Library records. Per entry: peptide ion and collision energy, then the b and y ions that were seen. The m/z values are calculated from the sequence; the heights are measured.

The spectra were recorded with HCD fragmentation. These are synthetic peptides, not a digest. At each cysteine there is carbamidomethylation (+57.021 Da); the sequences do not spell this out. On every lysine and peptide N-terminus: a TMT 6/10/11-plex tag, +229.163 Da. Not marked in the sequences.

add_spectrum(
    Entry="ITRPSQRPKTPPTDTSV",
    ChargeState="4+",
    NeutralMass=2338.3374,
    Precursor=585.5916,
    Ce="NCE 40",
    masses=np.array([118.086,205.118,300.705,306.166,343.254,356.887,392.748,444.302,456.777,508.324,542.007,574.358,600.403,606.709,636.356,640.391,678.734,712.416,714.406,716.346,741.427,870.478,1017.597]),
    heights=np.array([39,58,39,2,12,5,2,7,4,3,3,6,3,2,5,10,100,14,4,12,4,8,7]),
    label=["y1","y2","b3++","y3","b1","b7+++","b5++","b2","b6++","b9+++","b10+++","b11+++","b3","b12+++","y10++","b13+++","b14+++","b15+++","y11++","y7","b16+++","y14++","b14++"]
)

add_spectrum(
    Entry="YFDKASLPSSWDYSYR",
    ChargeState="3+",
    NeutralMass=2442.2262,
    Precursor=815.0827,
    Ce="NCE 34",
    masses=np.array([175.119,393.234,425.214,506.797,542.316,585.832,588.278,642.374,655.329,734.416,777.932,894.960,928.485,1026.007,1063.448,1160.501]),
    heights=np.array([42,25,8,17,33,100,100,100,58,8,17,58,67,8,8,58]),
    label=["y1","b1","y3","b4++","b5++","b6++","y4","b7++","b3","b9++","b10++","y13++","b12++","y15++","y8","y9"]
)

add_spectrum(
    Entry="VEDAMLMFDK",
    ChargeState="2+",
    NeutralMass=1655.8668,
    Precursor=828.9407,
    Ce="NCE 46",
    masses=np.array([329.239,376.276,458.281,491.303,573.308,638.371,644.345,769.412,775.386,882.496,888.470,1019.510]),
    heights=np.array([29,44,20,8,100,7,51,4,31,2,9,2]),
    label=["b1","y1","b2","y2","b3","y3","b4","y4","b5","y5","b6","b7"]
)